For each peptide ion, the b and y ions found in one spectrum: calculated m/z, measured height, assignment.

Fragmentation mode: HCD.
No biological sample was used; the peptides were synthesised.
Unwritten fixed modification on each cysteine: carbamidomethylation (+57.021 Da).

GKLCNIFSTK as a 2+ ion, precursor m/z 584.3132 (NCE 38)
147.1128 500 y1
186.1237 999 b2
248.1605 434 y2
299.2078 326 b3
335.1925 684 y3
459.2384 76 b4
482.2609 803 y4
555.8024 43 y9^2
573.2814 109 b5
595.3450 195 y5
686.3654 141 b6
709.3879 315 y6
869.4186 706 y7
920.4658 33 b8
982.5026 532 y8

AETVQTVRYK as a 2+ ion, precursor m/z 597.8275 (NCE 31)
147.1128 100 y1
201.0870 457 b2
302.1347 428 b3
310.1761 71 y2
397.7296 100 y6^2
401.2031 71 b4
443.2431 14 b8^2
447.2638 157 y7^2
466.2773 157 y3
497.7876 542 y8^2
529.2617 29 b5
562.3090 128 y9^2
565.3456 128 y4
630.3093 14 b6
666.3933 528 y5
794.4519 999 y6
885.4789 86 b8
893.5203 257 y7
994.5680 385 y8
1048.5422 43 b9

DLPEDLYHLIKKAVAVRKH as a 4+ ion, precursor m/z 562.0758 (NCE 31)
156.0768 290 y1
229.1183 150 b2
390.7456 11 y7^2
421.6188 11 y11^3
440.2728 11 y3
454.7931 43 y8^2
455.2137 21 b4
518.8405 32 y9^2
521.6596 11 y13^3
539.3412 32 y4
559.3542 21 y14^3
575.3826 32 y10^2
597.6966 97 y15^3
610.3784 64 y5
631.9246 43 y11^2
640.7108 86 y16^3
673.0617 999 y17^3
700.4540 43 y12^2
709.4468 43 y6
780.4839 54 y7
781.9857 32 y13^2
838.5278 21 y14^2
896.0413 75 y15^2
908.5789 21 y8
960.5625 32 y16^2

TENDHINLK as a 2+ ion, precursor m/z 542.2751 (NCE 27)
147.1128 390 y1
231.0975 819 b2
260.1969 190 y2
312.6950 40 y5^2
345.1405 70 b3
370.2085 30 y6^2
374.2398 360 y3
412.6803 60 b7^2
427.2299 919 y7^2
460.1674 130 b4
469.2223 20 b8^2
487.3239 270 y4
491.7513 440 y8^2
597.2263 220 b5
624.3828 340 y5
710.3104 210 b6
739.4097 250 y6
824.3533 250 b7
853.4526 999 y7
937.4374 310 b8
982.4952 50 y8

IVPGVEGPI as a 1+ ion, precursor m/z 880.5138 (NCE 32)
213.1598 20 b2
229.1547 150 y2
286.1761 80 y3
367.2340 40 b4
415.2187 80 y4
466.3024 10 b5
514.2871 20 y5
595.3450 20 b6
652.3665 30 b7
668.3614 999 y7
767.4298 30 y8

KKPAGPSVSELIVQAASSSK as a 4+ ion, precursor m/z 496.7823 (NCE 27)
129.1022 40 b2^2
234.1448 30 y2
257.1972 10 b2
321.1768 40 y3
339.6745 50 y7^2
389.2087 110 y8^2
408.2089 100 y4
436.2625 20 b13^3
479.2460 210 y5
491.2718 200 b10^2
547.8138 969 b11^2
550.2831 440 y6
604.3559 999 b12^2
653.8901 190 b13^2
678.3417 430 y7
717.9194 60 b14^2
753.4379 20 b15^2
765.4617 20 b8
777.4101 220 y8
890.4942 10 y9
981.5364 20 b10
1094.6205 50 b11

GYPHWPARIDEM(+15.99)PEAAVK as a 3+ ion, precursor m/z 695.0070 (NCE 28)
147.1128 222 y1
221.0921 63 b2
246.1812 127 y2
317.2183 32 y3
318.1448 32 b3
388.2554 95 y4
455.2037 174 b4
597.2961 63 b10^2
614.3508 63 y6
641.2831 206 b5
673.3427 32 y12^2
721.8690 920 y13^2
735.3351 79 b12^2
761.3862 32 y7
809.3729 143 b7
814.9087 999 y14^2
848.3828 63 b14^2
883.4382 301 y15^2
890.4288 63 y8
919.4200 190 b16^2
931.9645 333 y16^2
968.9542 63 b17^2

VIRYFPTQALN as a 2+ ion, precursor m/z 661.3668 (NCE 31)
133.0608 719 y1
213.1598 50 b2
246.1448 410 y2
317.1819 90 y3
340.2000 20 b5^2
369.2609 110 b3
388.7263 90 b6^2
439.2502 130 b7^2
445.2405 40 y4
503.2794 460 b8^2
532.3242 90 b4
538.7980 689 b9^2
643.3409 170 y6
679.3926 649 b5
776.4454 30 b6
790.4094 20 y7
877.4930 240 b7
1005.5516 340 b8
1076.5887 999 b9
1109.5739 40 y9
1189.6729 210 b10

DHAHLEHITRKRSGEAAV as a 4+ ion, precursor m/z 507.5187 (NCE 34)
118.0863 482 y1
189.1234 107 y2
253.0931 321 b2
287.6403 18 b5^2
324.1302 143 b3
352.1616 54 b6^2
420.6910 36 b7^2
442.2530 54 y12^3
461.1891 107 b4
522.9619 18 y14^3
537.8044 54 y10^2
568.6482 89 y15^3
574.2732 18 b5
589.9714 232 b15^3
592.3272 214 y16^3
594.3464 143 y11^2
613.6505 500 b16^3
637.3295 999 b17^3
662.8759 161 y12^2
703.3158 18 b6
727.3972 89 y13^2
783.9391 54 y14^2
919.9720 18 b16^2

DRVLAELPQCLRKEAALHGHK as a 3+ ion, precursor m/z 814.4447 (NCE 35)
147.1128 431 y1
272.1353 318 b2
284.1717 897 y2
341.1932 999 y3
478.2521 352 y4
555.3250 125 b5
591.3362 102 y5
684.3675 693 b6
726.3930 295 b12^2
733.4104 238 y7
790.4405 295 b13^2
797.4516 636 b7
822.9412 170 y14^2
854.9618 295 b14^2
879.4832 102 y15^2
890.4803 227 b15^2
925.9989 579 b16^2
979.5231 261 y17^2
982.5410 522 b17^2
1022.5629 272 b9
1051.0704 647 b18^2
1079.5812 863 b19^2
1085.5994 91 y19^2

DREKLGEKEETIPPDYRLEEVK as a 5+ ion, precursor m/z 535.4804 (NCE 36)
147.1128 569 y1
201.0926 50 b3^2
246.1812 380 y2
272.1353 30 b2
321.6821 60 b5^2
375.2238 50 y3
383.5364 30 y9^3
401.1779 30 b3
405.5386 10 b10^3
414.7141 10 b7^2
415.8873 350 y10^3
439.2211 100 b11^3
468.7611 509 y7^2
476.9158 30 b12^3
478.7616 80 b8^2
504.2664 100 y4
526.2745 70 y8^2
529.2729 150 b4
530.2787 60 y13^3
543.2829 90 b9^2
574.8010 659 y9^2
607.8042 130 b10^2
623.3273 999 y10^2
658.3281 430 b11^2
699.3784 20 b6
714.8701 150 b12^2
828.4210 40 b7
936.5149 40 y7
956.5160 30 b8
1051.5419 20 y8
1148.5946 60 y9

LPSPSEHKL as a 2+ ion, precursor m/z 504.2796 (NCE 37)
132.1019 110 y1
211.1441 250 b2
260.1969 290 y2
298.1761 110 b3
355.6952 440 y6^2
397.2558 410 y3
399.2112 90 y7^2
447.7376 170 y8^2
526.2984 60 y4
613.3304 170 y5
710.3832 999 y6
797.4152 599 y7
894.4680 170 y8

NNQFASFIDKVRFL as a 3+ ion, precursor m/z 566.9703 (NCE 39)
132.1019 30 y1
229.0931 200 b2
279.1703 70 y2
331.7210 60 y5^2
357.1517 90 b3
389.2345 100 y6^2
435.2714 250 y3
445.7766 160 y7^2
519.3107 210 y8^2
534.3398 470 y4
562.8268 300 y9^2
598.3453 390 y10^2
662.4348 679 y5
671.8795 100 y11^2
777.4617 999 y6
890.5458 480 y7
1037.6143 200 y8
1124.6462 280 y9
1195.6833 190 y10
1342.7518 30 y11